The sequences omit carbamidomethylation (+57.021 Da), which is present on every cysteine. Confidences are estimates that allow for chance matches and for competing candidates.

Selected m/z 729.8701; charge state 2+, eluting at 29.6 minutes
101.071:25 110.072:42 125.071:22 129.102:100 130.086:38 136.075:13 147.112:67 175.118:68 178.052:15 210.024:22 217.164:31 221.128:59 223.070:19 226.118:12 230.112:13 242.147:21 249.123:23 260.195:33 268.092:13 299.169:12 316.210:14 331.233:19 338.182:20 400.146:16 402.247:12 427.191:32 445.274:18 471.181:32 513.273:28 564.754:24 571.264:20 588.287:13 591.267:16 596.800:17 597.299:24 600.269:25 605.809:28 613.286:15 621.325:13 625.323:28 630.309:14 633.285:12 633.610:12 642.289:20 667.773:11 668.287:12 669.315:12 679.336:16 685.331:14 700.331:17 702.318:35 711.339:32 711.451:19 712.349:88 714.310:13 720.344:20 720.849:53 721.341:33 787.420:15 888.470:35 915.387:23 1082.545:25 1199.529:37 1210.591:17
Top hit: TFQGHTNEVNAIK, 99%
Modified residues: none | Elemental formula: C63H99N19O21 | Theoretical neutral mass: 1457.7263 Da | Mass error: -0.4 ppm | Measured neutral mass: 1457.726 Da
Explained peaks:
101.071 25 Imm-Q
110.072 42 Imm-H
125.071 22 unknown
129.102 100 y1-H2O
130.086 38 y1-NH3
136.075 13 unknown
147.112 67 y1
175.118 68 unknown
178.052 15 unknown
210.024 22 unknown
217.164 31 unknown
221.128 59 a2
223.070 19 unknown
226.118 12 unknown
230.112 13 unknown
242.147 21 unknown
249.123 23 b2
260.195 33 y2
268.092 13 unknown
299.169 12 int. NAI
316.210 14 unknown
331.233 19 y3
338.182 20 unknown
400.146 16 unknown
402.247 12 unknown
427.191 32 unknown
445.274 18 y4
471.181 32 unknown
513.273 28 y9(2+)
564.754 24 b10(2+)
571.264 20 b5
588.287 13 unknown
591.267 16 b11-H2O(2+)
596.800 17 y11-H2O(2+)
597.299 24 y11-NH3(2+)
600.269 25 b11(2+)
605.809 28 y11(2+)
613.286 15 unknown
621.325 13 unknown
625.323 28 unknown
630.309 14 unknown
633.285 12 unknown
633.610 12 unknown
642.289 20 unknown
667.773 11 unknown
668.287 12 unknown
669.315 12 unknown
679.336 16 y12(2+)
685.331 14 unknown
700.331 17 unknown
702.318 35 unknown
711.339 32 unknown
711.451 19 unknown
712.349 88 unknown
714.310 13 unknown
720.344 20 unknown
720.849 53 prec-H2O(2+)
721.341 33 prec-NH3(2+)
787.420 15 y7
888.470 35 y8
915.387 23 b8
1082.545 25 y10
1199.529 37 b11
1210.591 17 y11

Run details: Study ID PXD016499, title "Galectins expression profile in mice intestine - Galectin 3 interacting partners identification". The sample originates from Mus musculus. The sample: strain: C57BL/6; material: jejunum enterocytes. Digested with trypsin. Fragmentation method: HCD.